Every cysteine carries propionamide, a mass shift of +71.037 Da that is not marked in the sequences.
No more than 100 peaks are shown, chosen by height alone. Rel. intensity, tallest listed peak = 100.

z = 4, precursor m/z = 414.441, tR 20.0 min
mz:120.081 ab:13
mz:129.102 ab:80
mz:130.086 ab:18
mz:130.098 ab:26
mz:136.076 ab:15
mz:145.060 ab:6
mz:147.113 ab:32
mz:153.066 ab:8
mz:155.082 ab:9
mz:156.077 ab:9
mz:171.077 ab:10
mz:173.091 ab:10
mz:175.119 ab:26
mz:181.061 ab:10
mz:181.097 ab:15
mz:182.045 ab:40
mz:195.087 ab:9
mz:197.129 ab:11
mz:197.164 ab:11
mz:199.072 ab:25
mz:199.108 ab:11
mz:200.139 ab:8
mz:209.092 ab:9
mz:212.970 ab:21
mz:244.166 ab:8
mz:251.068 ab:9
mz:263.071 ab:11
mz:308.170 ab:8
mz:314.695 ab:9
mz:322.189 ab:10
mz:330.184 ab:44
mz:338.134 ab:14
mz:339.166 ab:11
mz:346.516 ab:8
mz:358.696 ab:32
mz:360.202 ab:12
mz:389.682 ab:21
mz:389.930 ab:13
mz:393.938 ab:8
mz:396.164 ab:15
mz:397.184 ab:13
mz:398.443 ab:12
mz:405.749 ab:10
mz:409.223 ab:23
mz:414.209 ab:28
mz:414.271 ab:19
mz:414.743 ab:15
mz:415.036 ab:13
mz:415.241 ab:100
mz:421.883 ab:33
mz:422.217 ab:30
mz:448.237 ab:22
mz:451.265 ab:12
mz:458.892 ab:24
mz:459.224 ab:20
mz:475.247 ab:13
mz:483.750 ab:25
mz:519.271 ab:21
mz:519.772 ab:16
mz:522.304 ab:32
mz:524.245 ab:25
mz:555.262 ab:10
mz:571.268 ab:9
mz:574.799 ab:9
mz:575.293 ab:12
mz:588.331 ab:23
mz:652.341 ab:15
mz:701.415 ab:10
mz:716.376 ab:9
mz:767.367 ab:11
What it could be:
1. DM[+15.9949]EPEAAKDKDSFR - almost certain
Formula: C68H107N19O27S; Theoretical neutral mass: 1653.7305 Da; Explained intensity: 27%; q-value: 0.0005; Protein's organism: Bos taurus; Measured neutral mass: 1653.735 Da
Fragment assignments:
* 120.08 = imm(F)
* 175.12 = y1
* 199.07 = b2-CH4SO
* 263.07 = b2
* 322.19 = y2
* 346.52 = y9+++
* 398.44 = p-CH4SO++++
* 409.22 = y3
* 421.88 = y11+++
* 422.22 = y11+++ M+1
* 448.24 = y7++
* 475.25 = y8-NH3++
* 483.75 = y8++
* 519.27 = y9++
* 519.77 = y9++ M+1
* 524.25 = y4
* 574.80 = y10-H2O++
* 652.34 = y5
* 767.37 = y6

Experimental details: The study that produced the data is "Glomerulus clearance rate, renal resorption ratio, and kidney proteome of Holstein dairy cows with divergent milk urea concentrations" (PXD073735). Sample source (organism): Bos taurus. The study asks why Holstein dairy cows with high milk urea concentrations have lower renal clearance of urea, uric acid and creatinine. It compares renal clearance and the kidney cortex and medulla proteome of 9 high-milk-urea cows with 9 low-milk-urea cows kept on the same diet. Experimental condition: strain: German Holstein; material: kidney cortex and medulla; medium: total mixed ration, 15% crude protein. Cleaved with trypsin. The mass spectrometer used for acquisition was Q Exactive HF.